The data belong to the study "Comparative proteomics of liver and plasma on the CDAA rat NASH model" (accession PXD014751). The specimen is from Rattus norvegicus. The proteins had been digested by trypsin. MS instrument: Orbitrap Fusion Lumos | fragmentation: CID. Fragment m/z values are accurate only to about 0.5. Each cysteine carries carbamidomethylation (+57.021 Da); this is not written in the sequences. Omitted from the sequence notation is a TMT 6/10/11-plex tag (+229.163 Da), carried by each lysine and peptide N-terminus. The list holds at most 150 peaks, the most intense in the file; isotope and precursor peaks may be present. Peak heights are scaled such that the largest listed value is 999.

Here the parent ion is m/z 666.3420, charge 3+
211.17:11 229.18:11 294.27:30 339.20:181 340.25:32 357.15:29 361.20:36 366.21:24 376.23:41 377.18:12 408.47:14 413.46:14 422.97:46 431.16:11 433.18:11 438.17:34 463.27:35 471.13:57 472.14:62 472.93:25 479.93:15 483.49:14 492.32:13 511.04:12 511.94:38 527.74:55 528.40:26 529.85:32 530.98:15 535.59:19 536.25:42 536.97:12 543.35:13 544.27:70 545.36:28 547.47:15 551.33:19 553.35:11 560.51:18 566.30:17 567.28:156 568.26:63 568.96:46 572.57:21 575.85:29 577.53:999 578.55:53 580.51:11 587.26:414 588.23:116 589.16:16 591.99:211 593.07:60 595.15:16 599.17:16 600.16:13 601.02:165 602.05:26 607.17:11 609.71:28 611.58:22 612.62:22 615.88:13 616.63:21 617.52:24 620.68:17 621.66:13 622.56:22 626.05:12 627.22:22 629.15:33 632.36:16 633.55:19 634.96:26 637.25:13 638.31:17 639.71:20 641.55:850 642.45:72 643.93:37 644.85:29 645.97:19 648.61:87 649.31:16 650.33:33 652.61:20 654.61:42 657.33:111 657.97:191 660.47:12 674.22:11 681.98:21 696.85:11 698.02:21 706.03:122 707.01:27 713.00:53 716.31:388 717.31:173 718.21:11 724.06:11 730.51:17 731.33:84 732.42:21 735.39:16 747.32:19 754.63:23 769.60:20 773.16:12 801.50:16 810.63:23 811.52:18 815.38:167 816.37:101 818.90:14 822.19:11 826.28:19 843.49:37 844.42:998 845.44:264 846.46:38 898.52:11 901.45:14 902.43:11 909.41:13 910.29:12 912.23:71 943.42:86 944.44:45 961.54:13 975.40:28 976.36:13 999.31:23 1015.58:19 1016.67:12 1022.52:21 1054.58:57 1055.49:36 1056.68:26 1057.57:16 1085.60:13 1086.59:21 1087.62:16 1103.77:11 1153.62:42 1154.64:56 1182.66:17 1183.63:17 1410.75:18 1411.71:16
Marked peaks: y2+ +WR 361.20, y4+ +PE 587.26, y5+ +E 716.31, y6+ +V 815.38, y7+ +Q 943.42, y9+ +PL 1153.62, y9++ 577.53, b5+ 731.33, b6+ +L 844.42, b8+ +PL 1054.58, b8++ 527.74, b9++ +Q 591.99, b10++ +V 641.55, b11++ +E 706.03, y4+ isotope 588.23, y5+ isotope 717.31, b5+ isotope 732.42, y6+ isotope 816.37, b6+ isotope 845.44, y7+ isotope 944.44, b8+ isotope 1055.49
Best hit: EGEEGLPLQVEPEWR, confident, 99%
Modifications: only the fixed ones; Molecular formula: C86[13C]4H138N21[15N]O29; Error: -3.1 ppm; Backbone bonds with an ion: 7 of 14; Protein: RNA helicase (Mov10, A6K3P8); Position in protein: 987-1001; Organism: Rattus norvegicus; Order not fixed by the main ion series: E1-G5, P7-L8, P12-E13, W14-R15